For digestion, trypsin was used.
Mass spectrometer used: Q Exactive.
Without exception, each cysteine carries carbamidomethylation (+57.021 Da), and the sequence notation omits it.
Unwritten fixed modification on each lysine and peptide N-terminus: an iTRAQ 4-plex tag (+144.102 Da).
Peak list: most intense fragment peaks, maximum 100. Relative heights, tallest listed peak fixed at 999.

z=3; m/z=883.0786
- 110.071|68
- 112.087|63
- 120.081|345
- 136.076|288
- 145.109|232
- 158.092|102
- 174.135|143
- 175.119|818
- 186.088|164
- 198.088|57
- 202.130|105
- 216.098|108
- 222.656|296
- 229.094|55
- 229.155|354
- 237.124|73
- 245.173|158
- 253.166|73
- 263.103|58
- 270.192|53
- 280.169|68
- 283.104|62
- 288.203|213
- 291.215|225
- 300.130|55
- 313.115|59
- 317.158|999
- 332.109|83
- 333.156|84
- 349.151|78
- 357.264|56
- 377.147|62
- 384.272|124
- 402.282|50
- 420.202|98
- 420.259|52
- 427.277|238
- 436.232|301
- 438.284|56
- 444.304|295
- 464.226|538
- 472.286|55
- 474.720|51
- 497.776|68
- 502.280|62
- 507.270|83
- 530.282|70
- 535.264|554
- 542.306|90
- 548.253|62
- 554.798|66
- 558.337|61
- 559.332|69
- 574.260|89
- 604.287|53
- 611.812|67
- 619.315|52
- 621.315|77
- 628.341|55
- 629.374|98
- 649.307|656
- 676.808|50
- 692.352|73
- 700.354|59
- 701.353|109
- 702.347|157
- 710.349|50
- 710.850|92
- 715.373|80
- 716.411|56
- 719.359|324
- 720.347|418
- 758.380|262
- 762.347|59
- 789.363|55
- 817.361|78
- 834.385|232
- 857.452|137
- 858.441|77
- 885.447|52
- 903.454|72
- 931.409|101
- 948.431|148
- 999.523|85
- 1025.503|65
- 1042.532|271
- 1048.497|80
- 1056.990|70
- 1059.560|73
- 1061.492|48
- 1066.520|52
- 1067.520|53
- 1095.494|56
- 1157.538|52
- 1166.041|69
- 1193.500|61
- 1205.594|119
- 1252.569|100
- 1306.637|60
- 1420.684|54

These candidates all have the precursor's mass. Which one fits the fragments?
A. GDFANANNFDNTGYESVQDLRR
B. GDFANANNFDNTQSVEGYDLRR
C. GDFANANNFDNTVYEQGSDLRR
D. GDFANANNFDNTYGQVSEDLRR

Option: D; peptide: GDFANANNFDNTYGQVSEDLRR.

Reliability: 0.99
Marked peaks: y1 at 175.119 | y3 at 444.304 | y3++ at 222.656 | y4 at 559.332 | y4++ at 280.169 | y9 at 1059.560 | y9++ at 530.282 | y10++ at 611.812 | y12++ at 719.359 | y18++ at 1056.990 | y20++ at 1166.041 | b1 at 202.130 | b2 at 317.158 | b3 at 464.226 | b4 at 535.264 | b5 at 649.307 | b6 at 720.347 | b7 at 834.385 | b8 at 948.431 | b9 at 1095.494 | y1-NH3 at 158.092 | y3-NH3 at 427.277 | y4-NH3 at 542.306 | y6-NH3 at 758.380 | y7-NH3 at 857.452 | y9-NH3 at 1042.532 | y10-NH3 at 1205.594 | y11-NH3 at 1306.637 | y12-NH3 at 1420.684 | y12-H2O++ at 710.349 | y12-NH3++ at 710.850 | y20-NH3++ at 1157.538 | b7-NH3 at 817.361 | b8-NH3 at 931.409 | b10-NH3 at 1193.500 | a1 at 174.135 | a3 at 436.232 | a4 at 507.270 | a5 at 621.315 | a6 at 692.352 | internal-AN at 186.088 | internal-NT-H2O at 198.088 | internal-NT at 216.098 | internal-NN at 229.094 | internal-DF at 263.103 | internal-LR at 270.192 | internal-NAN at 300.130 | internal-SED at 332.109 | internal-FAN at 333.156 | internal-YGQ at 349.151 | internal-NFD at 377.147 | imm. R-NH3 at 112.087 | imm. F at 120.081 | imm. Y at 136.076 | intact tag at 145.109